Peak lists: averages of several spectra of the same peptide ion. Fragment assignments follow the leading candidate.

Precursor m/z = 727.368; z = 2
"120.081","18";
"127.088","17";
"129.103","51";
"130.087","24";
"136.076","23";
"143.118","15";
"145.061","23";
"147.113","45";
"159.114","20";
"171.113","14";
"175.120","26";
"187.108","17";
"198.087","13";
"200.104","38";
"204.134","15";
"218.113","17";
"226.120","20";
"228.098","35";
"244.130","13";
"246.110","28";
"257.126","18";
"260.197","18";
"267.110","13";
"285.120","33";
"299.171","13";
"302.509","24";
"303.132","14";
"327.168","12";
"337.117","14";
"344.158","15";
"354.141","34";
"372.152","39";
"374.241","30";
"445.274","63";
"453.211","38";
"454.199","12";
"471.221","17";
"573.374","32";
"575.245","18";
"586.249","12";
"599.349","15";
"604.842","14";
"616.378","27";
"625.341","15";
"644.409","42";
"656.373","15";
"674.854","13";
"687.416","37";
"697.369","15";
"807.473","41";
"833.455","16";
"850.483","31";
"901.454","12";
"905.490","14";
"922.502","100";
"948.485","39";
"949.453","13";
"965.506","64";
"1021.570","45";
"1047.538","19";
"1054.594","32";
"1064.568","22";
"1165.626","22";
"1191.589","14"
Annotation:
mz,ion
922.502,y8+
445.274,y4+
129.103,y1-H2O+
147.113,y1+
1021.570,y9+
644.409,y6+
807.473,y7+
228.098,b3-H2O+
285.120,b4-H2O+
573.374,y5+
374.241,y3+
246.110,b3+
130.087,y1-NH3+
136.076,imm. Y
145.061,b2+
260.197,y2+
218.113,a3+
303.132,b4+
674.854,y13-H2O++
299.171,int ANI
Putative IDs: {"SGTGS(+43.01)VDYAKANIK": "near certain, 99%"}
Modified residues: carbamylation on S5
Elemental formula: C61H100N18O23
Calculated monoisotopic mass: 1452.7209 Da
Matched intensity: 43%
Bonds covered: 12 of 13
From protein: Glutamine-binding periplasmic protein (glnH, P0AEQ3)
Protein positions: 138-151
Organism: Escherichia coli
Order not shown by the fragments: S1-G2

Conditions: The biological source of the sample is Escherichia coli. Fragmentation | HCD.